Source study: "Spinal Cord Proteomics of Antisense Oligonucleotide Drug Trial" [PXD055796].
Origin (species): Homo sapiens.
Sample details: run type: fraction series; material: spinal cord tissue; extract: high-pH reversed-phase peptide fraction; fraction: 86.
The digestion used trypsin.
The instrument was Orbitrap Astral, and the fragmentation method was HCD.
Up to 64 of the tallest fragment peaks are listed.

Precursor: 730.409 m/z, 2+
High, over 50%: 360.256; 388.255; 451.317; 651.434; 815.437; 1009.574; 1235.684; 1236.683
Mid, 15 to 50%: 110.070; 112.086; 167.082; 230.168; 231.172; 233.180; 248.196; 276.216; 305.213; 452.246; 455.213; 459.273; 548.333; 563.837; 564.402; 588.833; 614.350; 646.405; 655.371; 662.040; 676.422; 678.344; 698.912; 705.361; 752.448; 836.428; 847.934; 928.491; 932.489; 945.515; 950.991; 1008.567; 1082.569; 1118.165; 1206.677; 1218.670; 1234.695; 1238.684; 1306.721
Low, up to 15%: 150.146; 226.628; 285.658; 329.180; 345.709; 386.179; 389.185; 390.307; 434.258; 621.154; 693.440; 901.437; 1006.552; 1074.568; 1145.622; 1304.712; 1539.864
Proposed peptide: (+304.21)-M(+15.99)PEMSIK(+304.21)
Est. probability: 90%
Mods: a TMTpro tag on the N-terminus, oxidation on M1 and a TMTpro tag on K7; Molecular formula: C51[13C]14H112N10[15N]4O18S2; Backbone bonds with an ion: 5 of 6; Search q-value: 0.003; Species: Homo sapiens; Precursor neutral mass: 1458.803 Da
Fragment ions: 305.213 whole tag, 451.317 y1, 452.246 b1, 564.402 y2, 651.434 y3, 678.344 b3, 1008.567 y6